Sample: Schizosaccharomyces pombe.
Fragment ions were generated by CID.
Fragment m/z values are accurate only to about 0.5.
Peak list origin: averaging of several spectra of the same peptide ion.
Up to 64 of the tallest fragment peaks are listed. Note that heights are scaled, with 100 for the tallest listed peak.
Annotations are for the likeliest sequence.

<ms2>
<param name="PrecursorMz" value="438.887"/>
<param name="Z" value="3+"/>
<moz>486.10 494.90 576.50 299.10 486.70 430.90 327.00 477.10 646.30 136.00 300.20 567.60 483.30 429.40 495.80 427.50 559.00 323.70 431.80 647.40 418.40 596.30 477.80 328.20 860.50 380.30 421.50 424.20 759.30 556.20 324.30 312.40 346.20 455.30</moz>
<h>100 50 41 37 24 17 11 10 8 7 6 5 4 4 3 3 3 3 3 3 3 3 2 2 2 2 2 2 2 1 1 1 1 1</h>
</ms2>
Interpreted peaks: 483.30: y4, 646.30: y5 +Y, 323.70: y5(2+), 860.50: y7 +TI, 430.90: y7(2+), 494.90: y8(2+) +Q, 576.50: y9(2+) +Y, 327.00: b2 +YY, 556.20: b4 +QT, 486.70: y8-NH3(2+), 477.10: b7-NH3(2+), 299.10: a2, 647.40: y5 M+1
Candidate: YYQTIYHQAK
Est. probability: 99%
Other contenders: none
Modifications: none; Elemental formula: C62H87N15O17; Calculated mass: 1313.6404 Da; Share of listed intensity explained: 58%; Backbone bonds with an ion: 6 of 9